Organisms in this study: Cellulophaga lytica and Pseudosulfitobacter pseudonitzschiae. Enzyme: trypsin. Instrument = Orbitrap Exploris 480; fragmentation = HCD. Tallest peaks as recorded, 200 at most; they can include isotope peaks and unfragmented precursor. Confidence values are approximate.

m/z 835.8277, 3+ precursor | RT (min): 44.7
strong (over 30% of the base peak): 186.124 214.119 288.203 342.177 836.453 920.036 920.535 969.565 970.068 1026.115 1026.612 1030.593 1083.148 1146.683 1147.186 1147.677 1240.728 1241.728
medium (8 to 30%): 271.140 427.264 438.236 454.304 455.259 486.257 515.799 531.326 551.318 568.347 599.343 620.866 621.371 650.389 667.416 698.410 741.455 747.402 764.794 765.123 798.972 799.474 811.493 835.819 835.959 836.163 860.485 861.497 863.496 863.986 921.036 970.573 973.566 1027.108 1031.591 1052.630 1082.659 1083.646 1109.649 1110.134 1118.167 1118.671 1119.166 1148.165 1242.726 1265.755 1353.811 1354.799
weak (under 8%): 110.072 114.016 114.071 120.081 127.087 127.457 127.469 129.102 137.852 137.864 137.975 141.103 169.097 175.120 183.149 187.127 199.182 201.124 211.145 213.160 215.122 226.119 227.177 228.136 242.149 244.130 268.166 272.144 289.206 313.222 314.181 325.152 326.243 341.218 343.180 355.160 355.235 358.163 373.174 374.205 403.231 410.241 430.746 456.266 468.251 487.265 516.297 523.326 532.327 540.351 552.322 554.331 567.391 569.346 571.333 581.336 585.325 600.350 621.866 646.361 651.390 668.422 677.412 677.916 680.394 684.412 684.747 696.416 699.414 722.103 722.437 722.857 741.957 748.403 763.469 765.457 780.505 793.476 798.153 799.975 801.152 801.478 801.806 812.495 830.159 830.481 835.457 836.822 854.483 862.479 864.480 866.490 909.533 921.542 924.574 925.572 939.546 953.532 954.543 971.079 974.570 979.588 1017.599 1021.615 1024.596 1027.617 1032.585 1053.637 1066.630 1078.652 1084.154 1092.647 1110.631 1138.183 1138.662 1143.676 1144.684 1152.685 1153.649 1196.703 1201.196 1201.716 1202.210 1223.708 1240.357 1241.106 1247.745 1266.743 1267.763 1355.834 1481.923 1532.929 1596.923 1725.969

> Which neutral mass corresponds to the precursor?
2504.461 Da, where the mass equals 3 times (m/z − 1.00728).

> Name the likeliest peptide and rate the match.
NVGAILVLEDKLPIGIITDKDLR (confidence 0.99)

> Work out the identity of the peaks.
175.120 y1 | 183.149 int LP-28 | 186.124 a2 | 187.127 a2 13C | 199.182 int IL-28 | 211.145 int LP | 213.160 int LV | 214.119 b2 | 215.122 b2 13C | 227.177 int IL | 228.136 int VGA | 242.149 int GAI | 244.130 int DK | 268.166 int PIG | 271.140 b3 | 272.144 b3 13C | 288.203 y2 | 289.206 y2 13C | 314.181 a4 | 325.152 b4-17 | 326.243 int ILV | 341.218 int VGAI | 342.177 b4 | 343.180 b4 13C | 355.160 int EDK-18 | 355.235 int GAIL | 358.163 int LED | 373.174 int EDK | 374.205 y6^2+ | 403.231 y3 | 427.264 a5 | 430.746 y7^2+ | 438.236 b5-17 | 455.259 b5 | 456.266 b5 13C | 486.257 int LEDK | 487.265 int LEDK 13C | 515.799 y9^2+ | 516.297 y9^2+ 13C | 531.326 y4 | 532.327 y4 13C | 540.351 a6 | 551.318 b6-17 | 552.322 b6-17 13C | 568.347 b6 | 569.346 b6 13C | 620.866 y11^2+ | 621.371 y11^2+ 13C | 646.361 y5 | 650.389 b7-17 | 651.390 b7-17 13C | 667.416 b7 | 668.422 b7 13C | 677.412 y12^2+ | 677.916 y12^2+ 13C | 741.455 y13^2+ | 741.957 y13^2+ 13C | 747.402 y6 | 748.403 y6 13C | 763.469 b8-17 | 764.794 y21^3+ | 765.123 y21^3+ 13C | 765.457 y21^3+ 13C2 | 780.505 b8 | 798.972 y14^2+ | 799.474 y14^2+ 13C | 799.975 y14^2+ 13C2 | 830.159 prec-17^3+ | 854.483 y15-18^2+ | 860.485 y7 | 863.496 y15^2+ | 909.533 b9 | 920.036 y16^2+ | 920.535 y16^2+ 13C | 921.036 y16^2+ 13C2 | 921.542 y16^2+ 13C3 | 969.565 y17^2+ | 970.068 y17^2+ 13C | 970.573 y17^2+ 13C2 | 971.079 y17^2+ 13C3 | 973.566 y8 | 974.570 y8 13C | 1017.599 y18-17^2+ | 1026.115 y18^2+ | 1026.612 y18^2+ 13C | 1027.108 y18^2+ 13C2 | 1027.617 y18^2+ 13C3 | 1030.593 y9 | 1031.591 y9 13C | 1082.659 y19^2+ | 1109.649 b21^2+ | 1118.167 y20^2+ | 1118.671 y20^2+ 13C | 1119.166 y20^2+ 13C2 | 1138.183 y21-17^2+ | 1143.676 y10 | 1144.684 y10 13C | 1146.683 y21^2+ | 1147.186 y21^2+ 13C | 1223.708 y11-17 | 1240.728 y11 | 1241.728 y11 13C | 1242.726 y11 13C2 | 1247.745 b12-18 | 1265.755 b12 | 1353.811 y12 | 1481.923 y13 | 1596.923 y14 | 1725.969 y15